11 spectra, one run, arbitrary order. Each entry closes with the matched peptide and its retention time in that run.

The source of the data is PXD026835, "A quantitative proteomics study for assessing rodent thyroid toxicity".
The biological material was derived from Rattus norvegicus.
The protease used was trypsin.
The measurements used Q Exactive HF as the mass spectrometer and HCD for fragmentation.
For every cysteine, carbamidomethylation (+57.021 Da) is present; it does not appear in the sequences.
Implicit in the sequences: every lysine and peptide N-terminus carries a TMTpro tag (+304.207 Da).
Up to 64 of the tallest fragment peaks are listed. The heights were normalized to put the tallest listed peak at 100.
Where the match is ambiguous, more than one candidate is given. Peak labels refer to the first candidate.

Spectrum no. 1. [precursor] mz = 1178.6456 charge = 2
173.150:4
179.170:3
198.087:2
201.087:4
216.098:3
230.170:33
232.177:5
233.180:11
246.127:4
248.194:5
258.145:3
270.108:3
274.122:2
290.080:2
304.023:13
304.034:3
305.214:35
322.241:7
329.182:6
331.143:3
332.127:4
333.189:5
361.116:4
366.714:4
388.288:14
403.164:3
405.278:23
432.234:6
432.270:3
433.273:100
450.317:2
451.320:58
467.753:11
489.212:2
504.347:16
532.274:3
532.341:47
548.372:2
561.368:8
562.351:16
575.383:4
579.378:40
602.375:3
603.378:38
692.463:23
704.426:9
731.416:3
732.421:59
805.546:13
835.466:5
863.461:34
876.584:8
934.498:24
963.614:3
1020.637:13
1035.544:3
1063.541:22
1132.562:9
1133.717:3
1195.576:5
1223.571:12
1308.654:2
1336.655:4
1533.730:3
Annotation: 198.087: GSA-18 internal, 201.087: AE internal, 216.098: GSA internal, 246.127: CI-28 internal, 258.145: IGS internal, 274.122: CI internal, 290.080: EC internal, 305.214: whole tag, 329.182: IGSA internal, 331.143: CIG internal, 332.127: AEM internal, 361.116: AEC internal, 403.164: ECI internal, 405.278: a1, 433.273: b1, 451.320: y1, 504.347: a2, 532.341: b2, 561.368: y2-18, 562.351: y2-17, 575.383: a3, 579.378: y2, 603.378: b3, 692.463: y3, 704.426: a4, 732.421: b4, 805.546: y4, 835.466: a5, 863.461: b5, 876.584: y5, 934.498: b6, 963.614: y6, 1020.637: y7, 1035.544: a7, 1063.541: b7, 1133.717: y8, 1195.576: a8, 1223.571: b8, 1308.654: a9, 1336.655: b9, 1533.730: b12-18
Top candidate: QVAEMAECIGSALIQK
P(correct): 99%
RT: 111.4 min

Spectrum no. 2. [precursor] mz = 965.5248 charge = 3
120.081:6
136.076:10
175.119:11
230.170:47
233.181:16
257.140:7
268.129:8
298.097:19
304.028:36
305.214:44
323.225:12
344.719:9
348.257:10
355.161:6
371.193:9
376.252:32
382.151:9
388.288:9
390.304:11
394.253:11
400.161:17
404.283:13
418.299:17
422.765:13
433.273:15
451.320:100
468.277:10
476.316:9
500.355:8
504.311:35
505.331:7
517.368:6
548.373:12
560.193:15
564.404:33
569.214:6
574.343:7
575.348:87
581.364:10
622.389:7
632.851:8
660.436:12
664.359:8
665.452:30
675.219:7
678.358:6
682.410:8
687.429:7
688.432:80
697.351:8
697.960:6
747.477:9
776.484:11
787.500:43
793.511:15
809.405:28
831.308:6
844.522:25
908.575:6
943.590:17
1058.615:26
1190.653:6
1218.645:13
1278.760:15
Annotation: 120.081: Imm-F, 298.097: CH internal, 305.214: whole tag, 348.257: a1, 376.252: b1, 400.161: HFD internal, 433.273: b2, 451.320: y1, 476.316: a3, 504.311: b3, 560.193: CHFD internal, 564.404: y2, 575.348: b4, 660.436: a5, 665.452: y3, 688.432: b5, 776.484: y4-17, 787.500: b6, 793.511: y4, 844.522: b7, 943.590: b8, 1278.760: y9
Top candidate: AGAAIVGVNCHFDPSTSLQTIK
P(correct): 99%
RT: 88.5 min

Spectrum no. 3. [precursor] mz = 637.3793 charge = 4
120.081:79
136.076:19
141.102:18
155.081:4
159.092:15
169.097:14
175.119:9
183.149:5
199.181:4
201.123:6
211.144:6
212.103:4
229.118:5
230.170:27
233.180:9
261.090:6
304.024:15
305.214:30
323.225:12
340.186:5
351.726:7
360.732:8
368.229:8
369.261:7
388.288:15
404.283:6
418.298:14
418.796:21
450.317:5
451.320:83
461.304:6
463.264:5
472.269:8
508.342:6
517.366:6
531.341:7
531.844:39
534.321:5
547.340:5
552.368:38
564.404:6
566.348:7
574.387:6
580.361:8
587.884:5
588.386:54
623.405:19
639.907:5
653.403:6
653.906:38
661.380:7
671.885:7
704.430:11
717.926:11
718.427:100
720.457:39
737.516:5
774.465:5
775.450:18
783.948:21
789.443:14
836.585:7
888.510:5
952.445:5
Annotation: 120.081: Imm-F, 141.102: PA-28 internal, 169.097: PA internal, 183.149: LP-28 internal, 211.144: LP internal, 261.090: ME internal, 305.214: whole tag, 340.186: PEL internal, 351.726: y4-18^2, 360.732: y4^2, 369.261: b1^2, 418.796: b2^2, 451.320: y1, 531.844: b4^2, 552.368: y2, 588.386: b5^2, 623.405: y3, 653.906: b6^2, 718.427: b7^2, 720.457: y4, 737.516: b1, 783.948: b8^2, 836.585: b2
Top candidate: KVPELMEMFLPATK
P(correct): 99%
RT: 116.1 min

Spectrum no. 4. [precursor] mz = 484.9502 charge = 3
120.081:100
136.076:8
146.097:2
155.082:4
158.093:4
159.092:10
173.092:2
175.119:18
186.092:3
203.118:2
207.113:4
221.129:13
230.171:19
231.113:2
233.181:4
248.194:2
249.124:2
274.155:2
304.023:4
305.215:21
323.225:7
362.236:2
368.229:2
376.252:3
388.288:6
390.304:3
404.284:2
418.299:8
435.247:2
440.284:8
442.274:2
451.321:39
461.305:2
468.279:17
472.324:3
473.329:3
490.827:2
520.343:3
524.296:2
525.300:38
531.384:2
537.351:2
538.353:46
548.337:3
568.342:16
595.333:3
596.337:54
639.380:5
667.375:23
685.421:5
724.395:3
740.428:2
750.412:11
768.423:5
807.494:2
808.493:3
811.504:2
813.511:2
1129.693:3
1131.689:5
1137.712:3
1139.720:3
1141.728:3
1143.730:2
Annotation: 120.081: Imm-F, 136.076: Imm-Y, 155.082: AT-18 internal, 173.092: AT internal, 221.129: TF-28 internal, 231.113: TF-18 internal, 249.124: TF internal, 305.215: whole tag, 440.284: a1, 451.321: y1, 468.279: b1, 520.343: y2-18, 525.300: b2, 538.353: y2, 568.342: a3, 596.337: b3, 639.380: a4, 667.375: b4, 685.421: y3, 740.428: a5, 750.412: b5-18, 768.423: b5
Top candidate: YGAATFSK
P(correct): 99%
RT: 59.6 min

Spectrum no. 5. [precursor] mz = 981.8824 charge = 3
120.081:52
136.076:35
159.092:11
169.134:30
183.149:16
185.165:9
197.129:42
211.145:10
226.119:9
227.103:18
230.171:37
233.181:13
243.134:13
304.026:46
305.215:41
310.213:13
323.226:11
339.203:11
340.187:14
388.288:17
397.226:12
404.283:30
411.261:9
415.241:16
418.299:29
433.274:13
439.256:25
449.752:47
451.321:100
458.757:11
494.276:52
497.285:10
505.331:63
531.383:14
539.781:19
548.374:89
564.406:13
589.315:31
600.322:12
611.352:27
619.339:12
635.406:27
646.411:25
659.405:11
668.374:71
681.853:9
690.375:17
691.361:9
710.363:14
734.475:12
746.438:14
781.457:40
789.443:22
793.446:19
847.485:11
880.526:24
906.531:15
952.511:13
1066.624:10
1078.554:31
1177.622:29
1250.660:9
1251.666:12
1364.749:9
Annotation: 120.081: Imm-F, 305.215: whole tag, 404.283: b1, 451.321: y1, 505.331: b2, 611.352: y2, 659.405: b4, 668.374: y3, 746.438: b5, 781.457: y4, 847.485: b6, 880.526: y5, 1066.624: y7, 1078.554: b8, 1177.622: b9
Top candidate: VTPGSTCAVFGLGGVGLSVVIGCK
P(correct): 99%
Likely interfering peptide: LIDM(+15.99)LSEAGLPVIEATSFVSPK, 3+, precursor 981.22. Ions: 531.383: b2, 548.374: y2, 635.406: y3, 646.411: b3, 734.475: y4, 793.446: b4, 906.531: b5, 1250.660: b9
RT: 119.1 min

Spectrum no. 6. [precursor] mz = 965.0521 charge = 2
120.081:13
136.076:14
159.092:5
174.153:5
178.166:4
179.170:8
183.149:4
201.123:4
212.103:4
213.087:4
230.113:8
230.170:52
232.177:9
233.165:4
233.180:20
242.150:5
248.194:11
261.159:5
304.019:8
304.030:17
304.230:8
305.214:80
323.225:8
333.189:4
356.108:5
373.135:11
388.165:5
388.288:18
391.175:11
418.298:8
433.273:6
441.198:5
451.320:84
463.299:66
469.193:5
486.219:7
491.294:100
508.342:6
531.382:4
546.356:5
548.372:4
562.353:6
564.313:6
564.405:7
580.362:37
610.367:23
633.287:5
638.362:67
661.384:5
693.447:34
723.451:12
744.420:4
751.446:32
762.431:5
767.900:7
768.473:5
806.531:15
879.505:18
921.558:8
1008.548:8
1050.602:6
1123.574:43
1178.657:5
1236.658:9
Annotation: 120.081: Imm-F, 159.092: Imm-W, 233.165: FL-28 internal, 242.150: LQ internal, 261.159: FL internal, 305.214: whole tag, 373.135: QED internal, 451.320: y1, 463.299: a1, 486.219: LQED internal, 491.294: b1, 562.353: y2-18, 580.362: y2, 610.367: a2, 638.362: b2, 693.447: y3, 723.451: a3, 751.446: b3, 806.531: y4, 879.505: b4, 921.558: y5, 1008.548: b5, 1050.602: y6, 1123.574: b6, 1178.657: y7, 1236.658: b7
Top candidate: WFLQEDILEK
P(correct): 99%
RT: 107.6 min

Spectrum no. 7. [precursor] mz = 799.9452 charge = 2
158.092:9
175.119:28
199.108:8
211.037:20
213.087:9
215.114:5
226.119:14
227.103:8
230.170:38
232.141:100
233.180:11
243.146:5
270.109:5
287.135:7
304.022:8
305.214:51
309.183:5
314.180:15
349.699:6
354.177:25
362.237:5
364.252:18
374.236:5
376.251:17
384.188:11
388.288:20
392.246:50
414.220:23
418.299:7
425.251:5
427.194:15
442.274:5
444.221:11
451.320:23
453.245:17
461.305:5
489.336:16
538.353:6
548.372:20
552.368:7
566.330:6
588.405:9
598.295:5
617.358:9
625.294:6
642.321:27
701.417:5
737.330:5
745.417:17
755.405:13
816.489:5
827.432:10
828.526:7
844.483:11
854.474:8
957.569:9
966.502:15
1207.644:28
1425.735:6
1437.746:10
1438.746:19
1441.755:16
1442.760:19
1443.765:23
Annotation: 158.092: y1-17, 175.119: y1, 215.114: y2-17, 232.141: y2, 270.109: PDG internal, 305.214: whole tag, 354.177: PQQ internal, 364.252: a1, 392.246: b1, 427.194: y4-17, 444.221: y4, 453.245: PQQV internal, 461.305: a2, 566.330: PQQVL internal, 617.358: b3, 625.294: y6-17, 642.321: y6, 745.417: b4, 755.405: y7, 816.489: a5, 844.483: b5, 854.474: y8, 957.569: b6, 1207.644: y11
Top candidate: SPQQVLPTPDGR
P(correct): 99%
RT: 55.5 min

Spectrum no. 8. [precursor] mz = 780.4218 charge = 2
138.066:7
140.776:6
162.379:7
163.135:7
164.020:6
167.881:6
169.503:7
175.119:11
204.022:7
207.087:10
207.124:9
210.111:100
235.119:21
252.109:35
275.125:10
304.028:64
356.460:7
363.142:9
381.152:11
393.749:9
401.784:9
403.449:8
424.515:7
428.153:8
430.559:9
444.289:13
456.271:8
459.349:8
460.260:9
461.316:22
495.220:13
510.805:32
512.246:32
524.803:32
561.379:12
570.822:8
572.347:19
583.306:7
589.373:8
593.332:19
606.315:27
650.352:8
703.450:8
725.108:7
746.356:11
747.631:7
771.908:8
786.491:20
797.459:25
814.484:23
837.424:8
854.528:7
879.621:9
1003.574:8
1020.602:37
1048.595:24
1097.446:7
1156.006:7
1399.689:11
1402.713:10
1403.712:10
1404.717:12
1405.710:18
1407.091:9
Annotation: 363.142: HNE-18 internal, 381.152: HNE internal, 456.271: b5^2, 461.316: b1, 495.220: y4-17, 512.246: y4, 524.803: b6^2, 561.379: a2, 572.347: b2-17, 589.373: b2, 593.332: b7^2, 650.352: b8^2, 746.356: y6, 771.908: prec-17^2, 786.491: a4, 797.459: b4-17, 814.484: b4, 1020.602: a6, 1048.595: b6
Top candidate: RQPQPHHNEL
P(correct): 99%
RT: 18.4 min

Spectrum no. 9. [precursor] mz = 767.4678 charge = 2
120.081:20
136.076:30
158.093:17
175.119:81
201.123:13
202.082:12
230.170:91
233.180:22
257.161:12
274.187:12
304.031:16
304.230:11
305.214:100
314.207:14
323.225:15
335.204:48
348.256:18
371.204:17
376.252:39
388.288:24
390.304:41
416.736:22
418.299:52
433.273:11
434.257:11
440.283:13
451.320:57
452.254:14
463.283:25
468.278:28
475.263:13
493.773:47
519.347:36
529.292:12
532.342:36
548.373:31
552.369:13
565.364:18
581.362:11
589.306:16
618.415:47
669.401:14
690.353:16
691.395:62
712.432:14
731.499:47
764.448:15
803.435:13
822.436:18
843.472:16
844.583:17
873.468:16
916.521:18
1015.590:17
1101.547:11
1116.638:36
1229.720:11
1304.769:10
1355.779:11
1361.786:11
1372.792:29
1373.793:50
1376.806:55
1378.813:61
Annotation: 158.093: y1-17, 175.119: y1, 257.161: y2-17, 274.187: y2, 305.214: whole tag, 314.207: TVL internal, 371.204: y3-17, 390.304: a1, 418.299: b1, 475.263: y4, 519.347: b2, 589.306: y5, 618.415: b3, 690.353: y6, 731.499: b4, 803.435: y7, 844.583: b5, 916.521: y8, 1015.590: y9, 1116.638: y10
Top candidate: LTVLITNSNVR
P(correct): 99%
Likely interfering peptide: ASLDMFNK, 2+, precursor 767.43. Ions: 451.320: y1, 463.283: b2, 565.364: y2, 691.395: b4, 712.432: y3, 822.436: b5, 843.472: y4
RT: 78.0 min

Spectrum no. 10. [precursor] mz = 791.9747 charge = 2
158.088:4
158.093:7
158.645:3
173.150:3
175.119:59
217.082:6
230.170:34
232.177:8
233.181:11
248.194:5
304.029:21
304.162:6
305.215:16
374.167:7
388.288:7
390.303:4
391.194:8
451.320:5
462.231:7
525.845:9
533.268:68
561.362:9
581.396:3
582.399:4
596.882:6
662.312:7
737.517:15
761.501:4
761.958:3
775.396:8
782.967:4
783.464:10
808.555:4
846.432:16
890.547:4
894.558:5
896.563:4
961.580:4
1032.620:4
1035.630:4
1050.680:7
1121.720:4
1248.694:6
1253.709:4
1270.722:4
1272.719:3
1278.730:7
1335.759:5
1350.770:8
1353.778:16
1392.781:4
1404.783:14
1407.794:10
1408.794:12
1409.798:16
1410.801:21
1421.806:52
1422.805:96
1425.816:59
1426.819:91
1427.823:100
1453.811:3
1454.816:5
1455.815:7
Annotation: 158.093: y1-17, 175.119: y1, 304.162: y2, 305.215: whole tag, 374.167: y3-17, 391.194: y3, 462.231: y4, 525.845: b4^2, 533.268: y5, 561.362: b5^2, 596.882: b6^2, 662.312: y6, 737.517: b1, 775.396: y7, 782.967: prec-18^2, 783.464: prec-17^2, 808.555: b2, 846.432: y8, 1050.680: b4, 1121.720: b5
Top candidate: KALEAASER
P(correct): 99%
RT: 39.6 min

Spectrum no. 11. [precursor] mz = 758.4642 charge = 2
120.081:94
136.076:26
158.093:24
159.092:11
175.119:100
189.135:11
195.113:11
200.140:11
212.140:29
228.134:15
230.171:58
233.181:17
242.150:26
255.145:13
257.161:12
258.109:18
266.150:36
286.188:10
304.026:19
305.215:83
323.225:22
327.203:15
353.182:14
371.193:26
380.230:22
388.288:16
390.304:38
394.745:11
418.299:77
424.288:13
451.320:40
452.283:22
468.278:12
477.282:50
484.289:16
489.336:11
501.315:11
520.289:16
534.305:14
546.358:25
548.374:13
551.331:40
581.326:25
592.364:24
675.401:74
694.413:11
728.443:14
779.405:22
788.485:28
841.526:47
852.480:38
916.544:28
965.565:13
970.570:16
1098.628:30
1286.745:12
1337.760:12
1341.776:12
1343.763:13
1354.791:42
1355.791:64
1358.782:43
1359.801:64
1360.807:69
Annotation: 158.093: y1-17, 175.119: y1, 257.161: y2-17, 305.215: whole tag, 327.203: VNL internal, 353.182: QEL-18 internal, 371.193: QEL internal, 390.304: a1, 418.299: b1, 484.289: y4-17, 501.315: y4, 546.358: b2, 675.401: b3, 728.443: y6, 788.485: b4, 841.526: y7, 916.544: b5, 970.570: y8, 1098.628: y9
Top candidate: LQELQVNLVR
P(correct): 99%
RT: 81.6 min